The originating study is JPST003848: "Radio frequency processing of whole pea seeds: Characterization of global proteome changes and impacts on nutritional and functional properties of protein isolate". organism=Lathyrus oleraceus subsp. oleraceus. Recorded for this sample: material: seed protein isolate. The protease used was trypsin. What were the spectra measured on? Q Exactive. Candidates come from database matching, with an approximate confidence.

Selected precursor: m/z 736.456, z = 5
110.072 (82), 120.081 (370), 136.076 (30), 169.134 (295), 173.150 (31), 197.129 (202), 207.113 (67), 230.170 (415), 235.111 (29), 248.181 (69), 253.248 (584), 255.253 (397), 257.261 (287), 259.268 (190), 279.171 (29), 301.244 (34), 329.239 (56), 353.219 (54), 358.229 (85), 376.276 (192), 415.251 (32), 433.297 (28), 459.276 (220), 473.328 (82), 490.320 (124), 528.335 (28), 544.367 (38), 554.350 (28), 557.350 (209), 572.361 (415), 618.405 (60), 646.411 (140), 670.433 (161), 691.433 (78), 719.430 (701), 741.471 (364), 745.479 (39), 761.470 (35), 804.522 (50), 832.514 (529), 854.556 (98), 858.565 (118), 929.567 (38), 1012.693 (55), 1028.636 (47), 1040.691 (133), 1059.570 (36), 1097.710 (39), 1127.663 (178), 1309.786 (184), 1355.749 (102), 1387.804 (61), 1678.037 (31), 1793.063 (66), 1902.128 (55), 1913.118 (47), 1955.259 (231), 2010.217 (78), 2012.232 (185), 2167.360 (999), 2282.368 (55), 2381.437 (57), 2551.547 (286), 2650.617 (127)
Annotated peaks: 120.081 = immonium F | 169.134 = internal PV-CO | 197.129 = internal PV | 230.170 = intact tag | 353.219 = internal PVVG | 358.229 = b1 | 376.276 = y1 | 459.276 = b2 | 490.320 = y2 | 544.367 = a3 | 554.350 = b3-H2O | 572.361 = b3 | 646.411 = y4 | 691.433 = a4 | 719.430 = b4 | 745.479 = y5 | 804.522 = a5 | 832.514 = b5 | 858.565 = y6 | 929.567 = b6 | 1028.636 = b7 | 1040.691 = internal PDK[TMT6plex]LK[TMT6plex] | 1127.663 = y9 | 1955.259 = y12 | 2167.360 = y14 | 2282.368 = y15 | 2381.437 = y16 | 2650.617 = y19
Ranked matches:
* [TMT6plex]-QTIFLPVVGLVDPDK[TMT6plex]LK[TMT6plex]PGDLVGVNK[TMT6plex] | very high
Modifications: a TMT 6/10/11-plex tag on the N-terminus, a TMT 6/10/11-plex tag on K15, a TMT 6/10/11-plex tag on K17 and a TMT 6/10/11-plex tag on K26 | Elemental formula: C160[13C]16H293N35[15N]4O44 | Matched intensity: 59% | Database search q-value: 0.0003 | Source protein: TATA-binding protein (KIW84_015806, A0A9D5H0W8) | Position in protein: 114-139